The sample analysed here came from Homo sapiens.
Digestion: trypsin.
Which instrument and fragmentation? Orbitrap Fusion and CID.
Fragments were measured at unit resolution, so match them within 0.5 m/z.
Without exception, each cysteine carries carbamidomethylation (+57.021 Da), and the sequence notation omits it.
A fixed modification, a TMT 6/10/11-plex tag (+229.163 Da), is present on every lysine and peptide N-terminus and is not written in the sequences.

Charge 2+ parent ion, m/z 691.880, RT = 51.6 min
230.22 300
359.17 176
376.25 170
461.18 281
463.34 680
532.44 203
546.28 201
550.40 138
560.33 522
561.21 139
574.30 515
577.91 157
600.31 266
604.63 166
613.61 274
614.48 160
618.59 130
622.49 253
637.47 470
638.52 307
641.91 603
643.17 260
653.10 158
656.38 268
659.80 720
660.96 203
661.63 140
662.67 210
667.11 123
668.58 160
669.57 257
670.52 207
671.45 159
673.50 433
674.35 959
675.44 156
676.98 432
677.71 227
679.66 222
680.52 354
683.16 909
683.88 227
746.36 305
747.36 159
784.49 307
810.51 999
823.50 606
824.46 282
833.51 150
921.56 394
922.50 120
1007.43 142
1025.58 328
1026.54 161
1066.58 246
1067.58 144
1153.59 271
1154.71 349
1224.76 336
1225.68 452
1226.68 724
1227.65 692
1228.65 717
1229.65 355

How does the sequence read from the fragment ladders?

With a charge of 2+, the precursor at m/z 691.880 amounts to 1381.745 Da as a neutral molecule.

The y series goes from the C-terminus, and its starting value is water plus a proton (19.018):
y1 376.25: +357.23 = K(+229.16)
y2 463.34: +87.09 = S
y3 550.40: +87.06 = S
y4 637.47: +87.07 = S
y 823.50: +186.03 = a gap that could be W, or A + D, or E + G, or S + V
y 922.50: +99.00 = V
y 1066.58: +144.08 = a gap that could be G + S
What is left from the last y ion to MH+: 316.17 = S with the terminal +229.16

Take a proton (1.007) as the start and read the b series from the N-terminus:
b 461.18: +460.17 = a gap that could be A + C(+57.02), after taking off the terminal +229.16
b 560.33: +99.15 = V
b 746.36: +186.03 = a gap that could be W, or A + D, or E + G, or S + V
b 833.51: +87.15 = S
b 1007.43: +173.92 = a mass that would fit S + S
Subtracting water and the last b ion from MH+: 357.31 = K(+229.16)

Reading, N- to C-terminus: S{144.08}V{186.03}SSSK (unresolved stretches are given as masses).

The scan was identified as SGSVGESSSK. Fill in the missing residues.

GS weighs 144.053, for the gap of 144.08.
GE weighs 186.064, for the gap of 186.03.
Whole peptide: calculated 1381.745 Da, measured 1381.745.

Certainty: confident
Peak identities: 376.25 = y1+ | 461.18 = b3+ | 463.34 = y2+ | 532.44 = a4+ or y3-H2O+ | 550.40 = y3+ | 560.33 = b4+ | 561.21 = b4+ iso1 | 637.47 = y4+ | 683.16 = parent-H2O++ | 746.36 = b6+ | 747.36 = b6+ iso1 | 823.50 = y6+ | 824.46 = y6+ iso1 | 833.51 = b7+ | 922.50 = y7+ | 1007.43 = b9+ | 1066.58 = y9+ | 1067.58 = y9+ iso1